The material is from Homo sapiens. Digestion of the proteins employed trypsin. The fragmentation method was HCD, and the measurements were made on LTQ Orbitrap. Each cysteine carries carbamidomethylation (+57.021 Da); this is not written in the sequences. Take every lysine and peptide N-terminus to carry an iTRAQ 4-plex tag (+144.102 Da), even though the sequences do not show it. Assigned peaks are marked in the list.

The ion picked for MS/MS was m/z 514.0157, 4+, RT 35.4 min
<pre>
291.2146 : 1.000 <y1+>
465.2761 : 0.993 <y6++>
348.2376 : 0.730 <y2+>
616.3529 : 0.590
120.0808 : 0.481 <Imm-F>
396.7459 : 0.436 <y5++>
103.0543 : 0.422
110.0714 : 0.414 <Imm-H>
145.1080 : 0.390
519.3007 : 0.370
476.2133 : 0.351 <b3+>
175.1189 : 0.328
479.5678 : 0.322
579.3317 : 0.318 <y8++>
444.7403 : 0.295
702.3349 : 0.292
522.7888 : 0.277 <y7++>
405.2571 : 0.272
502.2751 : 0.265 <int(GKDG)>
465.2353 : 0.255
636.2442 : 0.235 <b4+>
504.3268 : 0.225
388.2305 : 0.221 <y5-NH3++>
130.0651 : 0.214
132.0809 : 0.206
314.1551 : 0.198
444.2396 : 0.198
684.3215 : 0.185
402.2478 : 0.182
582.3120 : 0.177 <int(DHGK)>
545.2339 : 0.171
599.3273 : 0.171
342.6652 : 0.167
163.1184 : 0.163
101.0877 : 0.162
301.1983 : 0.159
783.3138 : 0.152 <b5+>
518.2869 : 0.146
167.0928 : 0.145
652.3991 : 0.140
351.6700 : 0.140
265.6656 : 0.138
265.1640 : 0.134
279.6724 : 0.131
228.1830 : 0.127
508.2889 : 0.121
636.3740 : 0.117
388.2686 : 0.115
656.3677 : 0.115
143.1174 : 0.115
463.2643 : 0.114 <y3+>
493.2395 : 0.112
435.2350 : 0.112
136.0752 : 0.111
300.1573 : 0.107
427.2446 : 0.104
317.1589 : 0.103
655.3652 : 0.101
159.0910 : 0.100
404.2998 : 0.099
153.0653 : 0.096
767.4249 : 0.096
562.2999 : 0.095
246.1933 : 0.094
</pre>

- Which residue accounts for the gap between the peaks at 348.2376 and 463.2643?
  It works out to 115.0267, which fits aspartate (D) (residue mass 115.0269).

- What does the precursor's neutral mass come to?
  2052.034 Da, calculated as (m/z − 1.00728) × 4.

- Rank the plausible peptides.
  SEDCFILDHGKDGK 99%

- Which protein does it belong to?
  Gelsolin (GSN, P06396), residues 328 to 341 (not unique: other genes encoding it, 1).

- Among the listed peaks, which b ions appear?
  b3, b4 and b5.

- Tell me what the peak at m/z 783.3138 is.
  m/z 783.3138 represents b5+, namely the first 5 residues (SEDCF), charge 1+.